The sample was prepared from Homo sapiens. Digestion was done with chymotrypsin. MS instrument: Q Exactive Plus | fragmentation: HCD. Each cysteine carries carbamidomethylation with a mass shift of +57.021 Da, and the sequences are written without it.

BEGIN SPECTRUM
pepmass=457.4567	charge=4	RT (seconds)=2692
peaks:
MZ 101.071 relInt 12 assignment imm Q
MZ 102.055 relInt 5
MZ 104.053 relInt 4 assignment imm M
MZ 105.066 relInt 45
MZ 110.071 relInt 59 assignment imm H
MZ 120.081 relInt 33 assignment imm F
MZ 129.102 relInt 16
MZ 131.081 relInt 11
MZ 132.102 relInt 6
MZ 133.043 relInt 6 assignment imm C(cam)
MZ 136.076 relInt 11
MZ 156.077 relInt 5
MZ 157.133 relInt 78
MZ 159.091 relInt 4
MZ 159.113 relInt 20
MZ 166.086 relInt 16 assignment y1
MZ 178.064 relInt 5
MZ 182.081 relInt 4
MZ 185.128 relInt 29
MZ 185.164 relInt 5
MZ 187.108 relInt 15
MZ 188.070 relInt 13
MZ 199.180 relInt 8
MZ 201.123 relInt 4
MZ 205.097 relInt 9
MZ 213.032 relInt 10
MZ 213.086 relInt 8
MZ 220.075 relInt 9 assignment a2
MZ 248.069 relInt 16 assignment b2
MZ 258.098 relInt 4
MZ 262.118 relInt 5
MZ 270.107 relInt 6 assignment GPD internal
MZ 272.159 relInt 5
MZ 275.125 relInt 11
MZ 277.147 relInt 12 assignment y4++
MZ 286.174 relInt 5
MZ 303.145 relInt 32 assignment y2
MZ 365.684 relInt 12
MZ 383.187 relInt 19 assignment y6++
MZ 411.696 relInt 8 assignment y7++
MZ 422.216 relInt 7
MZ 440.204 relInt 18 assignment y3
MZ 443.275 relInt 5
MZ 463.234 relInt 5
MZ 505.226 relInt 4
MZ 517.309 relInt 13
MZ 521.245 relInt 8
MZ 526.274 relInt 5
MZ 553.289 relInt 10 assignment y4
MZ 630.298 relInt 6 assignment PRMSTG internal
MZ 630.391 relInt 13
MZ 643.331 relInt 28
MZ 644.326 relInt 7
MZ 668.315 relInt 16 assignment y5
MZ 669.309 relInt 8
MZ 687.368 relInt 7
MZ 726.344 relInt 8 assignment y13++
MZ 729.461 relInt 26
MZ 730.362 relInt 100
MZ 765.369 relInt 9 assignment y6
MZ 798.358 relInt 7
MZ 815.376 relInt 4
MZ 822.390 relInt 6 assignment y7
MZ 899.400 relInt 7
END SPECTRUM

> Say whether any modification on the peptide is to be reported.
No reportable modification.

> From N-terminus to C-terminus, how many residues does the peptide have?
It has 16 residues.

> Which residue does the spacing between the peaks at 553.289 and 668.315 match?
For a gap of 115.026, the match is aspartate (D), with residue mass 115.027.

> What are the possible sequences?
1) SCQGPRMSTGPDIHHF, 0.99

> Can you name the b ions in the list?
b2.

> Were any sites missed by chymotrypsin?
No missed cleavages.

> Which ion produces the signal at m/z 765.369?
m/z 765.369 corresponds to y6, i.e. the last 6 residues (PDIHHF), charge 1+.

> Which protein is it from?
Alkyldihydroxyacetonephosphate synthase, peroxisomal (AGPS, O00116), residues 348 to 363.